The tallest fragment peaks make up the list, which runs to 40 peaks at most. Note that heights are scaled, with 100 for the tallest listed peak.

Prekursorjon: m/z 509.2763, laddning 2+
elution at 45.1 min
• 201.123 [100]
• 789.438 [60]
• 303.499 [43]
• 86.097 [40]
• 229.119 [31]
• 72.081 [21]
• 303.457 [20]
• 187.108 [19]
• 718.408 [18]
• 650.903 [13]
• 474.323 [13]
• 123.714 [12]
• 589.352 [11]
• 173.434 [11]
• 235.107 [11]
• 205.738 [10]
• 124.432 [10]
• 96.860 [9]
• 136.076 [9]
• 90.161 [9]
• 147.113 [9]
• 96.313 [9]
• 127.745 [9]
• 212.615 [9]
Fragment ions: 86.097 immonium L/I | 147.113 y1 | 201.123 a2 | 229.119 b2 | 474.323 y4 | 589.352 y5 | 718.408 y6 | 789.438 y7
Peptide candidates: {"DLAEDTLIK": 0.99}
Molecular formula: C44H76N10O17 | Error: -0.9 ppm | Matched intensity: 56% | Bonds covered: 5 of 8 | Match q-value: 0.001 | Observed mass: 1016.538 Da | Order not fixed by the main ion series: D1-L2, T6-I8

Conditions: This sample is of Drosophila melanogaster origin. Experimental condition: material: cultured cells; medium: Schneider's Drosophila medium; time: 48 h. The protease used was trypsin. Fragmentation by HCD; spectra measured on Q Exactive HF.